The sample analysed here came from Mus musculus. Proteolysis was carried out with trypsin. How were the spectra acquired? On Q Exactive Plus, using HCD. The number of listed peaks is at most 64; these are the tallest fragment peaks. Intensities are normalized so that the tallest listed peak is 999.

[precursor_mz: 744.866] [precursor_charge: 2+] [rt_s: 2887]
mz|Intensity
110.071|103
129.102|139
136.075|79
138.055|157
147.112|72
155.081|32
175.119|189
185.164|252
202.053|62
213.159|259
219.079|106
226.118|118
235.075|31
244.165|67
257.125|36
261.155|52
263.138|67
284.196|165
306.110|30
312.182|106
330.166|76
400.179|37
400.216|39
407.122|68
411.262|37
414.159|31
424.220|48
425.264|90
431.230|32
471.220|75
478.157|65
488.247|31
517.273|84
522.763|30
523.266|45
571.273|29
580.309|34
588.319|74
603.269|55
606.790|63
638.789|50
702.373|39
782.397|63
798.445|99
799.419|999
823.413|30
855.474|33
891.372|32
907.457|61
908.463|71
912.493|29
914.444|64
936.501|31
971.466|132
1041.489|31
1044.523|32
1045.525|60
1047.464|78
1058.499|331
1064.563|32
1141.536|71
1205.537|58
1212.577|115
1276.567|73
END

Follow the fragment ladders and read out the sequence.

The precursor is at m/z 744.866, its charge is 2+, and its neutral mass is 1487.717 Da.

With water plus a proton (19.018) as the starting point, the y ladder from the C-terminus reads:
y1 175.119: +156.101 = R
y2 312.182: +137.063 = H
y3 425.264: +113.082 = L/I
y4 588.319: +163.055 = Y
y5 702.373: +114.054 = N
y6 799.419: +97.046 = P
y7 914.444: +115.025 = D
y8 971.466: +57.022 = G
y9 1058.499: +87.033 = S
y10 1205.537: +147.038 = M(+15.99)
y11 1276.567: +71.030 = A
The whole peptide (MH+) lies 212.16 above the last y ion, matching perhaps L/I + V (order unknown)

The b ions, taken from the N-terminus, build up from a proton (1.007):
b2 213.159: +212.152 = perhaps L/I + V (order unknown)
b3 284.196: +71.037 = A
b4 431.230: +147.034 = M(+15.99)

Partial sequence: (212.152 Da)AM(ox)SGDPNYLHR. L is written for L/I.

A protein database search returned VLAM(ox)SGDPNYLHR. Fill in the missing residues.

- VL: calculated 212.152, observed 212.152
The peptide's calculated mass is 1487.719 Da.

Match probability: 99%
Identified fragments:
ion	m/z
H immonium	110.07
Y immonium	136.08
y1	175.12
a2	185.16
b2	213.16
int. AM(ox)	219.08
int. M(ox)S	235.08
b3	284.20
int. AM(ox)S	306.11
y2	312.18
y6^2	400.22
int. M(ox)SGD	407.12
y3	425.26
b4	431.23
int. PNYL	488.25
y10-CH4SO^2	571.27
y4	588.32
y10^2	603.27
y11-CH4SO^2	606.79
y11^2	638.79
y5	702.37
y6-NH3	782.40
y6	799.42
y7	914.44
y8	971.47
y9	1058.50
y10-CH4SO	1141.54
y10	1205.54
y11-CH4SO	1212.58
y11	1276.57
Looks chimeric with: LTDIHGNALQYNK/2 at m/z 743.89, with y1 147.11, y2 261.16, b3 330.17, y3 424.22, b5 580.31, y8 907.46, y9 1044.52